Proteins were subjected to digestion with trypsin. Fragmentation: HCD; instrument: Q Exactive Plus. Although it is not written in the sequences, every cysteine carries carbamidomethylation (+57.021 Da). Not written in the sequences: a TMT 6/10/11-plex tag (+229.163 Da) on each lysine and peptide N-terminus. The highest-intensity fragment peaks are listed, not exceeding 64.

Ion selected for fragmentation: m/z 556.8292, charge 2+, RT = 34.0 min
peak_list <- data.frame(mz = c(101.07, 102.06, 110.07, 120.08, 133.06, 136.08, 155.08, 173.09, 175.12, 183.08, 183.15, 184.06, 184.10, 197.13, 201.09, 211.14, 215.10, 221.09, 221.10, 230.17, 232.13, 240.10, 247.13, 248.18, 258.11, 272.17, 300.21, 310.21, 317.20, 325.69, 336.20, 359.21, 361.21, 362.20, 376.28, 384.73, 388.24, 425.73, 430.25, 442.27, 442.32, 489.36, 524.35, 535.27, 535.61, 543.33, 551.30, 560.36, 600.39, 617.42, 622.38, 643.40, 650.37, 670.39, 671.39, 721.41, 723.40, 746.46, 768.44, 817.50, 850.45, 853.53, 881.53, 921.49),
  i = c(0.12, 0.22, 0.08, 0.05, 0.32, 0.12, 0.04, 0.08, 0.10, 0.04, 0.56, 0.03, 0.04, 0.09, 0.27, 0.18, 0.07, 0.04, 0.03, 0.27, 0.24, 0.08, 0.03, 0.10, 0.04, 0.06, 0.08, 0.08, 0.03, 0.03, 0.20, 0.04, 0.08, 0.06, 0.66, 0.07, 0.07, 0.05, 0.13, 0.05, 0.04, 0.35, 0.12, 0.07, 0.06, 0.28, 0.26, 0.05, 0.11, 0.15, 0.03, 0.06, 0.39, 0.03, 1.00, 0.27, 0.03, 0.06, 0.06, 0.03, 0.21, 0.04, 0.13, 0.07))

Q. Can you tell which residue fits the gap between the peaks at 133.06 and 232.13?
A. The separation is 99.07, consistent with valine (V) at residue mass 99.07.

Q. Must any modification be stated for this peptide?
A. No, none.

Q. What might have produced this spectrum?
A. EALQPIVN
Estimated confidence: very high, 99%

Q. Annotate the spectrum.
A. y1 +N 133.06; y2 +V 232.13; y4 +PI 442.27; b1 +E 359.21; b2 +A 430.25; b3 +L 543.33; b4 +Q 671.39; b5 +P 768.44; b6 +I 881.53; y2-NH3 215.10; a4 643.40; a6 853.53; int PIV 310.21; imm(Q) 101.07; imm(E) 102.06; tag ion 230.17

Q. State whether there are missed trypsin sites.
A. No missed sites.

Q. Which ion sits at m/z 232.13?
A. Identity of m/z 232.13: y2 - the last 2 residues (VN), charge 1+.